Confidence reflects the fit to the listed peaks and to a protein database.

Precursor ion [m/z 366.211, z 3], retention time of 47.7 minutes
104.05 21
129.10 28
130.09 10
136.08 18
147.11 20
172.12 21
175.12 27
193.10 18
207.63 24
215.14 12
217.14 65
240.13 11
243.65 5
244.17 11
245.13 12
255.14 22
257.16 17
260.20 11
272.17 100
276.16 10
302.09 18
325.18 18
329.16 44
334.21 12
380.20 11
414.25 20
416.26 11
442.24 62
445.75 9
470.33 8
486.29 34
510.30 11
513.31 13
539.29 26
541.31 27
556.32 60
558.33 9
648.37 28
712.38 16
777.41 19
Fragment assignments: [(175.12, "y1 +R"), (272.17, "y2 +P"), (556.32, "y5 +NGL"), (329.16, "b3 +GRD"), (442.24, "b4 +I"), (541.31, "b5 +V"), (712.38, "b7 +NG"), (255.14, "y2-17"), (539.29, "y5-17"), (414.25, "a4"), (513.31, "a5")]
Potential peptides:
1) GRDIVNGLPR	0.99
PTMs: none; Matched intensity: 45%; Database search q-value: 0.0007; Protein match: Cell shape-determining protein MreB (mreB, A0A3Q8CCE8); Protein positions: 225-234; Organism: Liquorilactobacillus hordei; Neutral mass: 1095.611 Da

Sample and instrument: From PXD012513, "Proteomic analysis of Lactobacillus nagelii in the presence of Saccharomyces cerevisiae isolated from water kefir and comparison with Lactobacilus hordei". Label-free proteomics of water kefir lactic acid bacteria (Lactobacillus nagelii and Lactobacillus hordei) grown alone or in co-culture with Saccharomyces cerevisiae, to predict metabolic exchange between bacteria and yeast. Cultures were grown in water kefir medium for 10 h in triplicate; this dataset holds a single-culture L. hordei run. Sample conditions: organism: Liquorilactobacillus hordei; strain: TMW 1.1822; material: whole culture cells; treatment: none (single culture); time: 10 hour; medium: water kefir medium. For digestion, trypsin was used. MS instrument: Q Exactive HF | fragmentation: HCD.